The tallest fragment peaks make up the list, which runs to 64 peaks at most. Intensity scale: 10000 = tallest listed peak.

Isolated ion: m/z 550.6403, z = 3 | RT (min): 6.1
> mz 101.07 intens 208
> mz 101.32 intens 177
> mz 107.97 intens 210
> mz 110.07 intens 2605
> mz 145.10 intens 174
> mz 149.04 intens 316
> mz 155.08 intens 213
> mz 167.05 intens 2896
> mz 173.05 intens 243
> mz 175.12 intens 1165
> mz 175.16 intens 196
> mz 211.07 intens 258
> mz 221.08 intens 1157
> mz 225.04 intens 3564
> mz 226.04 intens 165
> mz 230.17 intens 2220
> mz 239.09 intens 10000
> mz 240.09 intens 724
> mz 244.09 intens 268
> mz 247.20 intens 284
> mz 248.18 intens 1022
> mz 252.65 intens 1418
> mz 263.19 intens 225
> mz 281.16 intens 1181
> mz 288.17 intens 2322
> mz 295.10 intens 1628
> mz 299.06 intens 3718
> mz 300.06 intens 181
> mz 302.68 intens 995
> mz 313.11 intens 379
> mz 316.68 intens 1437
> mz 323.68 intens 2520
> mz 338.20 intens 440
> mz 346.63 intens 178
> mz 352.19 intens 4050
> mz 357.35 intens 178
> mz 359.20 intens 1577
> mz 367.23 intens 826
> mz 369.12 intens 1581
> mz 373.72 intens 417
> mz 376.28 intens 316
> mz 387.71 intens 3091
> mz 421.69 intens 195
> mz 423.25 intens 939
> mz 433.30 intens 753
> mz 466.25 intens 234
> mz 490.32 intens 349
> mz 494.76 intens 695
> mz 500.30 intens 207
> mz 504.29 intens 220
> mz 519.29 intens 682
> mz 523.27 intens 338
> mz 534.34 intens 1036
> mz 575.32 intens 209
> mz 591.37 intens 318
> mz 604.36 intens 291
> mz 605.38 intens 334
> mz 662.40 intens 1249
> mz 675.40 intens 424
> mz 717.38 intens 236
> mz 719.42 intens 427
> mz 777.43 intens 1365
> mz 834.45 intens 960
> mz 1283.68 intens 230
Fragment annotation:
- y2 +K[TMT6plex]G, 433.30
- y3 +T, 534.34
- y4 +A, 605.38
- y5 +G, 662.40
- y6 +D[Carbamidomethyl], 834.45
- y11, 1283.68
- b1 +[TMT6plex]-H, 367.23
- b2 +H, 504.29
- b2^2, 252.65
- b3 +A, 575.32
- b3^2, 288.17
- b4^2 +A, 323.68
- b5^2 +A, 359.20
- b7^2 +VD[Carbamidomethyl], 494.76
- b8^2 +G, 523.27
- H immonium, 110.07
- cleaved tag, 230.17
Possible peptides:
* [TMT6plex]-HHAAAVD[Carbamidomethyl]GATK[TMT6plex]G	likely
Measured neutral mass: 1648.899 Da

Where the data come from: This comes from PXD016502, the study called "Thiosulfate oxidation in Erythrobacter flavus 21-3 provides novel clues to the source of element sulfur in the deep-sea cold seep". The sample material stems from Qipengyuania flava. The study asks how the cold-seep bacterium Erythrobacter flavus 21-3, which lacks the Sox complex, oxidises thiosulfate and makes zero-valent sulfur. TMT proteomics compared cells grown in 2216E medium with or without 40 mM thiosulfate, harvested at 18 h and 36 h, in three biological replicates. Candidate genes were then tested with knockout mutants. Experimental condition: strain: 21-3; genome: CP032228; material: cells; genotype: wild type; medium: 2216E marine broth in artificial seawater. The protein sample was treated with trypsin for digestion. Acquired on Q Exactive Plus with HCD.